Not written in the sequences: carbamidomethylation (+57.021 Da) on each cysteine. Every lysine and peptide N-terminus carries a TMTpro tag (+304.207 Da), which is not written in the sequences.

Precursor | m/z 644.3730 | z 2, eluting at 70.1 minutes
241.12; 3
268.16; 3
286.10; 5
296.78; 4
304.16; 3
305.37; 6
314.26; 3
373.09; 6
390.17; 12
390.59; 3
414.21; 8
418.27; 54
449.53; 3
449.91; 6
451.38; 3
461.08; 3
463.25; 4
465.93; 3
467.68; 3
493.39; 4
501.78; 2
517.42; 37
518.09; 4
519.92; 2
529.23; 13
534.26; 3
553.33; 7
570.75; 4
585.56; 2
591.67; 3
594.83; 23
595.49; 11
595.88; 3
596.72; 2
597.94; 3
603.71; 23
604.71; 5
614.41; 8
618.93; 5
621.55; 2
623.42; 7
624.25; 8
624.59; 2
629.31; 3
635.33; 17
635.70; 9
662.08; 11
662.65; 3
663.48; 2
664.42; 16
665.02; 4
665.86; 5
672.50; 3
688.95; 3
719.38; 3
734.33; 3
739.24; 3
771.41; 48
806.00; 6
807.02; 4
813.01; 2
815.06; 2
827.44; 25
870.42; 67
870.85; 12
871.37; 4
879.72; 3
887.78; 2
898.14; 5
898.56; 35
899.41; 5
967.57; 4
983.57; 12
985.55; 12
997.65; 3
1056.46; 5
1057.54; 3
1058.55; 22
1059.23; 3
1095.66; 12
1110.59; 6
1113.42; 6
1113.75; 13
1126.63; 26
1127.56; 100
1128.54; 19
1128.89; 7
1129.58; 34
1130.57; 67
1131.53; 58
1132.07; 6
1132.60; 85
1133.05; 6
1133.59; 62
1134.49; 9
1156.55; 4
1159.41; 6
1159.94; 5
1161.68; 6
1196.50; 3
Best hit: LVFYASQR
Reliability: very strong
Other possibilities: -
Chemical formula: C54[13C]7H95N13[15N]2O15; Monoisotopic mass: 1286.7308 Da; Mass error: +0.5 ppm; Share of listed intensity explained: 30%; Bond coverage: 7 of 7; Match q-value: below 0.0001; Protein: FHA domain-containing protein (KY5_1113c, A0A291Q319); Residues: 168-175; Neutral mass: 1286.731 Da; Order not shown by the fragments: none
Fragment ions: 286.10 (y2-NH3); 390.17 (y3); 418.27 (b1); 517.42 (b2); 624.25 (y5); 635.33 (prec-H2O++); 664.42 (b3); 771.41 (y6); 827.44 (b4); 870.42 (y7); 898.56 (b5); 899.41 (b5 isotope); 967.57 (b6-H2O); 985.55 (b6); 1095.66 (b7-H2O); 1113.75 (b7)

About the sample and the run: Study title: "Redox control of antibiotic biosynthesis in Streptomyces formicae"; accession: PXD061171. The analysed material came from Streptomyces formicae. The study examines how the formicamycin biosynthetic gene cluster in Streptomyces formicae is regulated by its pathway-specific regulators, including the redox-sensitive MarR-family repressor ForJ. Whole-cell proteomics compared wild type with a forJ deletion mutant grown on solid medium, using TMT16plex multiplexing with high-pH reversed-phase fractionation. Protease for the digest: trypsin. Fragmentation: CID; instrument: Orbitrap Eclipse. Fragments were measured at unit resolution, so match them within 0.5 m/z.